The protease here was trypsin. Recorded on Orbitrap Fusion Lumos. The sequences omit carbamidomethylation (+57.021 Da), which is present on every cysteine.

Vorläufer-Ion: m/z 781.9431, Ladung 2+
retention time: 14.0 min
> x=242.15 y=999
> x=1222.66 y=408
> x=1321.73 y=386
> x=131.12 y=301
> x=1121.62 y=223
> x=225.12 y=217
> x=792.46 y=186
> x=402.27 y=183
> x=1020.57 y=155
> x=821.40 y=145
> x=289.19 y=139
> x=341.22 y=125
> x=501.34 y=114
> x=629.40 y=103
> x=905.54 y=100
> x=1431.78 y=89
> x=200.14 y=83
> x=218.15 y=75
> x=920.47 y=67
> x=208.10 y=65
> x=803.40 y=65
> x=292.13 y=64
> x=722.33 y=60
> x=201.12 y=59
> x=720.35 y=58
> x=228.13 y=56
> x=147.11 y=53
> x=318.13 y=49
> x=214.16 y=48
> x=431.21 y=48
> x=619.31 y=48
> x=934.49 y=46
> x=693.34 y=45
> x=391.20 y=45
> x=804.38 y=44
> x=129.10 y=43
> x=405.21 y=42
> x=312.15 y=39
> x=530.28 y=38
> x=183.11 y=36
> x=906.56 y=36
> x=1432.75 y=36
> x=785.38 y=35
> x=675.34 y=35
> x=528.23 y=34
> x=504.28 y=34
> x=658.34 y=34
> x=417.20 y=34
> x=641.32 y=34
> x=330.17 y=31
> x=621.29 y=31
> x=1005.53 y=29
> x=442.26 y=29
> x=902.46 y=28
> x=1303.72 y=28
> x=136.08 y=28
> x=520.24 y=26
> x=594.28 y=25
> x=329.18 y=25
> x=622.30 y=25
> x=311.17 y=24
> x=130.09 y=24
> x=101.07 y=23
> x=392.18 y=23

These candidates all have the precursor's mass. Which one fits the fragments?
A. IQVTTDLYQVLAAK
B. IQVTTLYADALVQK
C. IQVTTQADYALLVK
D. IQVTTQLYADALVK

A
Per candidate, the matched b and y ions number 17 for A, 9 for B, 8 for C and 8 for D.

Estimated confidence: very strong, 99%
What each peak is:
  147.11 y1
  218.15 y2
  289.19 y3
  402.27 y4
  501.34 y5
  629.40 y6
  792.46 y7
  905.54 y8
  1020.57 y9
  1121.62 y10
  1222.66 y11
  1321.73 y12
  242.15 b2
  341.22 b3
  442.26 b4
  658.34 b6
  934.49 b8
  129.10 y1-H2O
  130.09 y1-NH3
  200.14 y2-H2O
  201.12 y2-NH3
  1303.72 y12-H2O
  1431.78 y13-H2O
  225.12 b2-NH3
  641.32 b6-NH3
  214.16 a2
  228.13 QV internal
  292.13 YQ internal
  311.17 QVT-H2O internal
  312.15 TDL-H2O internal
  318.13 TTD internal
  329.18 QVT internal
  330.17 TDL internal
  391.20 YQV internal
  392.18 DLY internal
  405.21 LYQ internal
  417.20 VTTD internal
  431.21 TTDL internal
  504.28 LYQV internal
  520.24 DLYQ internal
  101.07 imm. Q
  136.08 imm. Y